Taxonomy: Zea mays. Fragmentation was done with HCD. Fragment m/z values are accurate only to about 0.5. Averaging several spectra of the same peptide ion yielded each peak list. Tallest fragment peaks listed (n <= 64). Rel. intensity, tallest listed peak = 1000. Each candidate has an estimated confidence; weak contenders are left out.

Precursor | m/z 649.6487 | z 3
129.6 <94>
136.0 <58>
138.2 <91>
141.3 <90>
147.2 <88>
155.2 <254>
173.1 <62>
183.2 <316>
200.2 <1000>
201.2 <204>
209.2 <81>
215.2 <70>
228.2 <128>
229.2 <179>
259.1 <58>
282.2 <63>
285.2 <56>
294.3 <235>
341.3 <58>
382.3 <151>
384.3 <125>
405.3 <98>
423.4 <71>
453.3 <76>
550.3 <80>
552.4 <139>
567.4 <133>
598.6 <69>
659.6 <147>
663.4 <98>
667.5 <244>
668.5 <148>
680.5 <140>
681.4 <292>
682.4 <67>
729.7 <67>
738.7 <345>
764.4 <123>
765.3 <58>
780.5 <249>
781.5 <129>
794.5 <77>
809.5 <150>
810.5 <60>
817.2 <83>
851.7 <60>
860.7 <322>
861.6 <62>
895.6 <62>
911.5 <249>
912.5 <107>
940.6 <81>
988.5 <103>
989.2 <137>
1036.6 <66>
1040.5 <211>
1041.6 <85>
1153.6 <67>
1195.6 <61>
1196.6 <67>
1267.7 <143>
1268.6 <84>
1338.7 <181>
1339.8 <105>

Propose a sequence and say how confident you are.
{"NLPFHANIEMVEEEFK": "almost certain, 99%"}

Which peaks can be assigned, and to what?
y1 147.2
y2 294.3
y3 423.4
y4 552.4
y5 681.4
y6 780.5
y7 911.5
y8 1040.5
y9 1153.6
y10 1267.7
y11 1338.7
y12++ 738.7
y14++ 860.7
b2 228.2
b6 680.5
b7 794.5
b9 1036.6
y3-H2O 405.3
a2 200.2
b6-NH3 or y5-H2O 663.4
y5 isotope 682.4
y6 isotope 781.5
y7 isotope 912.5
y8 isotope 1041.6
y10 isotope 1268.6
y11 isotope 1339.8

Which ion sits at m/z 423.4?
The identity of the m/z 423.4 peak is y3: the last 3 residues (EFK), charge 1+.

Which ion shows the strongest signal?
The m/z 200.2 peak is a2, meaning the first 2 residues (NL), charge 1+, minus CO.

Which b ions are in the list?
b2, b6, b7 and b9.

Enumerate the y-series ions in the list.
y1, y2, y3, y4, y5, y6, y7, y8, y9, y10, y11, y12 and y14.